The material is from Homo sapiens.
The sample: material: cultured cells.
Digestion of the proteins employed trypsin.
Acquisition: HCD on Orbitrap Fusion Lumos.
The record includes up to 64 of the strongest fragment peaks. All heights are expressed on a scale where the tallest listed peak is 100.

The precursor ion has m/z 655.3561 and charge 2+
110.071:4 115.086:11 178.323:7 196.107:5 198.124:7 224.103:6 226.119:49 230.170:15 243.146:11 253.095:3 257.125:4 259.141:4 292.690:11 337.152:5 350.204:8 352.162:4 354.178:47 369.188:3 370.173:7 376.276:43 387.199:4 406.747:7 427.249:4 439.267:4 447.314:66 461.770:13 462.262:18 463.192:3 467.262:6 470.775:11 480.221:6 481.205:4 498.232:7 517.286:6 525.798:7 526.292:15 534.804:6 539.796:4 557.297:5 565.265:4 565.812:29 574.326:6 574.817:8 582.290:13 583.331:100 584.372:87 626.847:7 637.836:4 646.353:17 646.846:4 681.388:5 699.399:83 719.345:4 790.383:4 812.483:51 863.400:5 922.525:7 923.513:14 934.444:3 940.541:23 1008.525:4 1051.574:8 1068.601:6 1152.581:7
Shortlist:
#1 GSPQQIDHAK(tmt) (0.99)
Modified residues: a TMT 6/10/11-plex tag on K10
Formula: C53[13C]4H93N16[15N]O18
Matched intensity: 85%
Species: Homo sapiens
Measured neutral mass: 1308.698 Da
Order not fixed by the main ion series: none
Marked peaks:
110.071 immonium H
198.124 internal-PQ-CO
224.103 b3-H2O
226.119 internal-PQ
230.170 tag ion
253.095 internal-DH
257.125 internal-QQ
352.162 b4-H2O
354.178 internal-PQQ
370.173 b4
376.276 y1
406.747 y5++
447.314 y2
461.770 y6-H2O++
462.262 y6-NH3++
467.262 internal-PQQI
470.775 y6++
480.221 b5-H2O
481.205 b5-NH3
498.232 b5
525.798 y7-H2O++
526.292 y7-NH3++
534.804 y7++
574.326 y8-H2O++
574.817 y8-NH3++
582.290 internal-PQQID
583.331 y8++
584.372 y3
626.847 y9++
646.353 prec-H2O++
646.846 prec-NH3++
681.388 y4-H2O
699.399 y4
719.345 internal-PQQIDH
812.483 y5
863.400 b8
922.525 y6-H2O
923.513 y6-NH3
934.444 b9
940.541 y6
1051.574 y7-NH3
1068.601 y7